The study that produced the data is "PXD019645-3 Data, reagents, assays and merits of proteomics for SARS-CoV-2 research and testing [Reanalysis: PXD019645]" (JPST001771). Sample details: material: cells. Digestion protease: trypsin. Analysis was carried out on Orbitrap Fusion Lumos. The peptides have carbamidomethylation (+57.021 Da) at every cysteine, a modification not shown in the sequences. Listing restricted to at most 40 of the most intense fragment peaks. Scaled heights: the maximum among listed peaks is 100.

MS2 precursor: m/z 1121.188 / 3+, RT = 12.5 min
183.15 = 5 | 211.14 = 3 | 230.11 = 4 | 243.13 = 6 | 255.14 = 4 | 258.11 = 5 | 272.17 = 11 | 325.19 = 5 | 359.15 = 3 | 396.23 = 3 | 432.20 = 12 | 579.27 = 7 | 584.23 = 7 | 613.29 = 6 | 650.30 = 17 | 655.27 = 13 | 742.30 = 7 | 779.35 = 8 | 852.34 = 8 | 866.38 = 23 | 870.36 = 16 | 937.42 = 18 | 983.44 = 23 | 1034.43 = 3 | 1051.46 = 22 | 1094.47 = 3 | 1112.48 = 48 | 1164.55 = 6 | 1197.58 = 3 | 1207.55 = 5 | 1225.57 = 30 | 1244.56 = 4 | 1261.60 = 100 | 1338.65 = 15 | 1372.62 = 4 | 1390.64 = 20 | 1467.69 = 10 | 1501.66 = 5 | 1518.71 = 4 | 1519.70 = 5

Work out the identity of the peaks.
- 272.17: y2
- 432.20: y3
- 579.27: y4
- 650.30: y5
- 779.35: y6
- 866.38: y7
- 937.42: y8
- 1051.46: y9
- 1164.55: y10
- 1261.60: y11
- 1390.64: y12
- 1518.71: y13
- 584.23: b5
- 655.27: b6
- 742.30: b7
- 870.36: b8
- 983.44: b9
- 1112.48: b10
- 1225.57: b11
- 613.29: b11^2+
- 1338.65: b12
- 1467.69: b13
- 255.14: y2-NH3
- 1034.43: y9-NH3
- 1244.56: y11-NH3
- 1372.62: y12-H2O
- 1501.66: y13-NH3
- 852.34: b8-H2O
- 1094.47: b10-H2O
- 1207.55: b11-H2O
- 1197.58: a11
- 183.15: int(PL-CO)
- 211.14: int(PL)
- 230.11: int(TQ)
- 243.13: int(IE)
- 258.11: int(QE)
- 325.19: int(PLN)
- 359.15: int(TQE)
- 396.23: int(PLNA)

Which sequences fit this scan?
* SEETHASQIELLETSSTQEPLNASEAFCPR (99%)

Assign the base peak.
That's y11 at m/z 1261.60, in other words the last 11 residues (PLNASEAFCPR), charge 1+.

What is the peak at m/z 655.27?
The peak at m/z 655.27 belongs to b6, i.e. the first 6 residues (SEETHA), charge 1+.

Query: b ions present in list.
b5, b6, b7, b8, b9, b10, b11, b12 and b13.